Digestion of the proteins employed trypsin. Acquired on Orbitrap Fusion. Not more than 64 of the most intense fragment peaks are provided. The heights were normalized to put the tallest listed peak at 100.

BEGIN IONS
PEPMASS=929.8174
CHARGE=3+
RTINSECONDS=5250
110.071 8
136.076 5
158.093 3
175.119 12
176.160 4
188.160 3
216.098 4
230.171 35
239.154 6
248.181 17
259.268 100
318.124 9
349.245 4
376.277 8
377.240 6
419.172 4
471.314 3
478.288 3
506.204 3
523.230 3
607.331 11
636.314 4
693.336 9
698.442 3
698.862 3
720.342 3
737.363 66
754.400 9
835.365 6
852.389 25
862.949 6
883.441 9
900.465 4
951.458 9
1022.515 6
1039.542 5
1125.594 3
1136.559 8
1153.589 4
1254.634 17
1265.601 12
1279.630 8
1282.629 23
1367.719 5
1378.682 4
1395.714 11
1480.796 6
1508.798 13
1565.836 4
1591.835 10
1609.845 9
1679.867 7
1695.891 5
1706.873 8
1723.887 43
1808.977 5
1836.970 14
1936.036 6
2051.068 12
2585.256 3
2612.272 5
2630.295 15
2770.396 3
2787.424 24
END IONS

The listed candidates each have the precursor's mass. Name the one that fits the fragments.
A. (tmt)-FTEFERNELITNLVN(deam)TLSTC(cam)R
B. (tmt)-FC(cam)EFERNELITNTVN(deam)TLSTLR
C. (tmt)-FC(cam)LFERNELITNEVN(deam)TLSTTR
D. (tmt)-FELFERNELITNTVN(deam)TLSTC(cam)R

The answer is A, (tmt)-FTEFERNELITNLVN(deam)TLSTC(cam)R.

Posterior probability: 0.99
Peak annotations: y6 at 737.363 | b12 at 1723.887 | whole tag at 230.171 | y7 at 852.389 | parent at 2787.424 | b8 at 1282.629 | a8 at 1254.634 | b13 at 1836.970 | b10 at 1508.798 | y1 at 175.119 | b8-NH3 at 1265.601 | b15 at 2051.068 | b3 at 607.331 | b9 at 1395.714 | b11-H2O at 1591.835 | b11 at 1609.845 | y2-NH3 at 318.124 | y8 at 951.458 | b4 at 754.400 | b5 at 883.441 | y11 at 1279.630 | b7-NH3 at 1136.559 | b12-NH3 at 1706.873 | a10 at 1480.796 | b6-NH3 at 1022.515 | b14 at 1936.036 | y7-NH3 at 835.365 | b1 at 377.240 | a9 at 1367.719 | a13 at 1808.977 | a12 at 1695.891 | b6 at 1039.542 | y3-NH3 at 419.172 | y5 at 636.314 | internal-TN at 216.098 | a1 at 349.245 | b9-NH3 at 1378.682 | b7 at 1153.589 | y1-NH3 at 158.093 | y6-NH3 at 720.342 | y4 at 523.230 | b2 at 478.288 | a7 at 1125.594 | y4-NH3 at 506.204